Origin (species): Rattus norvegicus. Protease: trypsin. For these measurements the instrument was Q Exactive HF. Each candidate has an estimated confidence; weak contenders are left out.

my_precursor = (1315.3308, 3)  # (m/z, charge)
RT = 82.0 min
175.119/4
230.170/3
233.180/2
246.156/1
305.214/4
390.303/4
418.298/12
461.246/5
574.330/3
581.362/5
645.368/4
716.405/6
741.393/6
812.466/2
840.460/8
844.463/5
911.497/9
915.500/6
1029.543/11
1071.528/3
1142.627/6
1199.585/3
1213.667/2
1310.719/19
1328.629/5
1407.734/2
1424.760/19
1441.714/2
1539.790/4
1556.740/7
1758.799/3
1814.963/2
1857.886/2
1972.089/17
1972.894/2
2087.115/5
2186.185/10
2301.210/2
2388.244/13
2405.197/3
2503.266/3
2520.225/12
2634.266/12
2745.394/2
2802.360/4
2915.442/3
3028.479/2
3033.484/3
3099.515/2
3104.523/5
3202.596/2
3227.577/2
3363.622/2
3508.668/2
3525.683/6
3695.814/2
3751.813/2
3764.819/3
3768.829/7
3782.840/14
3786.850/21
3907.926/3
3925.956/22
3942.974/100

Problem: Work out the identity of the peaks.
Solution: 175.119 (y1); 246.156 (y2); 305.214 (intact tag); 390.303 (a1); 418.298 (b1); 461.246 (y4); 574.330 (y5); 581.362 (b2); 645.368 (y6); 716.405 (y7); 741.393 (b3); 812.466 (a4); 840.460 (b4); 844.463 (y8); 911.497 (b5); 915.500 (y9); 1029.543 (y10); 1071.528 (b6); 1142.627 (y11); 1199.585 (b7); 1213.667 (y12); 1310.719 (y13); 1328.629 (b8); 1407.734 (y14-17); 1424.760 (y14); 1441.714 (b9); 1539.790 (y15); 1556.740 (b10); 1758.799 (b12); 1972.089 (y16); 1972.894 (b14); 2087.115 (y17); 2186.185 (y18); 2301.210 (y19); 2388.244 (y20); 2405.197 (b15); 2503.266 (y21); 2520.225 (b16); 2634.266 (b17); 2745.394 (y23); 2802.360 (b19); 2915.442 (b20); 3033.484 (y25); 3104.523 (y26); 3363.622 (y28); 3508.668 (y29-18)

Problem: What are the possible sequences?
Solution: [+304.2071]-IYC[+57.0215]VAC[+57.0215]QELDSDVDK[+304.2071]DNPALNAQAALSQAR, secure, 99%

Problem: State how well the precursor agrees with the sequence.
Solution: Theoretical m/z = 1315.3306, thus error = +0.1 ppm.